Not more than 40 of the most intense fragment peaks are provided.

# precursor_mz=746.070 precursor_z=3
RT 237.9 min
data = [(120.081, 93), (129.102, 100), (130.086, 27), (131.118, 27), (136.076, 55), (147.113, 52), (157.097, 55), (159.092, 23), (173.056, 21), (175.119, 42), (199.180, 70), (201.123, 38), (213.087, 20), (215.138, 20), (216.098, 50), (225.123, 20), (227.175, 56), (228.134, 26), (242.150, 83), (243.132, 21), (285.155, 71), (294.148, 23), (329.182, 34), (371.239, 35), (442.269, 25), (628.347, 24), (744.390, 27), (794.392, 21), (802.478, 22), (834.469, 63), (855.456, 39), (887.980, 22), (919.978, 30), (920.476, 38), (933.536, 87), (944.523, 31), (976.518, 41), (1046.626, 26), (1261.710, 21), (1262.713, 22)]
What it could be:
1. [Carbamyl]-LQLETEIEALKEELLFM[Oxidation]K - about even, 40%
Measured neutral mass: 2235.188 Da
Ion assignments: F immonium (120.081), a1 (129.102), y1-17 (130.086), y1 (147.113), b1 (157.097), b2 (285.155), y2 (294.148), int(EALK) (442.269), y14^2+ (855.456), y15-64^2+ (887.980), y15^2+ (919.978), y15^2+ iso1 (920.476), y16-64^2+ (944.523), y16^2+ (976.518)

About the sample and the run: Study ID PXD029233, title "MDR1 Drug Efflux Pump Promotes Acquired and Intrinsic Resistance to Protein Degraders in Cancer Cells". The analysed material came from Homo sapiens. Conditions of this sample: strain: SUM159; material: cancer cells; resistance: MZ1-resistant; extract: total proteome. The protein sample was treated with trypsin for digestion. Fragmentation | HCD.